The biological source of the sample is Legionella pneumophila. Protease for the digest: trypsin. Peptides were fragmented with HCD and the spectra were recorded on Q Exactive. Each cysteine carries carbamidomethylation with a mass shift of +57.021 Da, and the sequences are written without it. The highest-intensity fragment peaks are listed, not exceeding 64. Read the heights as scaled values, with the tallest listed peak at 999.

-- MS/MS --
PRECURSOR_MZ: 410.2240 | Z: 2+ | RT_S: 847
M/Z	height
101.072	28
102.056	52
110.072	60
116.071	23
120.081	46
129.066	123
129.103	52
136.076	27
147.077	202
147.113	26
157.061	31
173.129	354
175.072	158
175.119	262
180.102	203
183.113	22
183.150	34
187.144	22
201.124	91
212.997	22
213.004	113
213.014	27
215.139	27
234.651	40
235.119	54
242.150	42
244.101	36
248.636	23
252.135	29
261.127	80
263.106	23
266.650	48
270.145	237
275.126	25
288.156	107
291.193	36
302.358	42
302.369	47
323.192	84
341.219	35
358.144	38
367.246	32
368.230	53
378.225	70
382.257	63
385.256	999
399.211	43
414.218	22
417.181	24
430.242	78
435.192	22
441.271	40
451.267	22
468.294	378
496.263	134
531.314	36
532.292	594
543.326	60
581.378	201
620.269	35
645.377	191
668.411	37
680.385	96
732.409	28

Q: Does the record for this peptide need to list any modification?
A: Yes, list oxidation on M4.

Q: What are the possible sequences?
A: SSIM[Oxidation]PIR, confident

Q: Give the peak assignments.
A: y1 = 175.119, y3 = 385.256, y4 = 532.292, y4^2+ = 266.650, y5 = 645.377, y5^2+ = 323.192, y6 = 732.409, b2 = 175.072, b3 = 288.156, b4 = 435.192, y3-18 = 367.246, y3-17 = 368.230, y4-64 = 468.294, y4-64^2+ = 234.651, y5-64 = 581.378, y5-64^2+ = 291.193, y6-64 = 668.411, b2-18 = 157.061, b3-18 = 270.145, b4-18 = 417.181, a2 = 147.077, parent-64^2+ = 378.225, int(SI-28) = 173.129, int(SI-18) = 183.113, int(SI) = 201.124, int(IM[Oxidation]) = 261.127

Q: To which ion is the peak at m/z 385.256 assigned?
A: The peak at m/z 385.256 is y3: the last 3 residues (PIR), charge 1+.

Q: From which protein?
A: VWA domain-containing protein (JBJ86_04025, A0AAN5PF72), residues 221 to 227 (shared; other genes: 4).